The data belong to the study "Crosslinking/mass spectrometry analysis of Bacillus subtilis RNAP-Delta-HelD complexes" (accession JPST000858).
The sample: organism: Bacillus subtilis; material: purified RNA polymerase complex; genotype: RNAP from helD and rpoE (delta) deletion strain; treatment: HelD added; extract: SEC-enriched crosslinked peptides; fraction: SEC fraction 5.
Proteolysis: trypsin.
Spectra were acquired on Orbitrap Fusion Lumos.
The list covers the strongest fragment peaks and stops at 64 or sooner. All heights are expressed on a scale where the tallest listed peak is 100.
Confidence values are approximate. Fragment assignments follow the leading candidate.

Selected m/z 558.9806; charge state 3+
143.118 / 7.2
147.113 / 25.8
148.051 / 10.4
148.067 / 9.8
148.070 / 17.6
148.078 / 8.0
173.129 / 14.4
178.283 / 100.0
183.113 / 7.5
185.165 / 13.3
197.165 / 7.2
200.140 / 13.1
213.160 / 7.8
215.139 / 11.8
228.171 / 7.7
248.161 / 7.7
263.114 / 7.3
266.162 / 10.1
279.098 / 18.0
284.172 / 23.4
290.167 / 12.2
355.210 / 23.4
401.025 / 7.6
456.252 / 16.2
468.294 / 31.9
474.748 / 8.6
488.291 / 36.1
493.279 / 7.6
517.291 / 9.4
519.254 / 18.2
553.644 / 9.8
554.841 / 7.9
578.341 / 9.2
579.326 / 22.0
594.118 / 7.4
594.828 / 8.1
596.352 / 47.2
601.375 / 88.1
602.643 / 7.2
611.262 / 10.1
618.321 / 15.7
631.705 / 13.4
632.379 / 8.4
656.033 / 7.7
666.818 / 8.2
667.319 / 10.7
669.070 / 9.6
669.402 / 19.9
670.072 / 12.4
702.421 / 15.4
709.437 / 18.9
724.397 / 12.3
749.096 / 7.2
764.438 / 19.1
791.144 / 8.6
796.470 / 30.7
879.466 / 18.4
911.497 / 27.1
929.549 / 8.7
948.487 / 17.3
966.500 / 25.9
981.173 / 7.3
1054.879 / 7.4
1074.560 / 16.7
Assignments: 147.113 is y(1) +K; 284.172 is y(2) +H; 355.210 is y(3) +A; 468.294 is y(4) +L; 596.352 is y(5) +Q; 709.437 is y(6) +L; 796.470 is y(7) +S; 911.497 is y(8) +D; 456.252 is y(8)(2+); 1074.560 is y(9) +Y; 488.291 is b(4); 601.375 is b(5) +L; 764.438 is b(6) +Y; 879.466 is b(7) +D; 966.500 is b(8) +S; 266.162 is y(2)-H2O; 579.326 is y(5)-NH3; 290.167 is y(5)-NH3(2+); 948.487 is b(8)-H2O; 474.748 is b(8)-H2O(2+); 185.165 is internal IV-CO; 213.160 is internal IV; 279.098 is internal YD
First choice: KM[Oxidation]IVLYDSLQLAHK [high, 99%]
Modifications: oxidation on M2 | Matched intensity: 53% | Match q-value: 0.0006 | Residues whose order the peaks leave open: K1-V4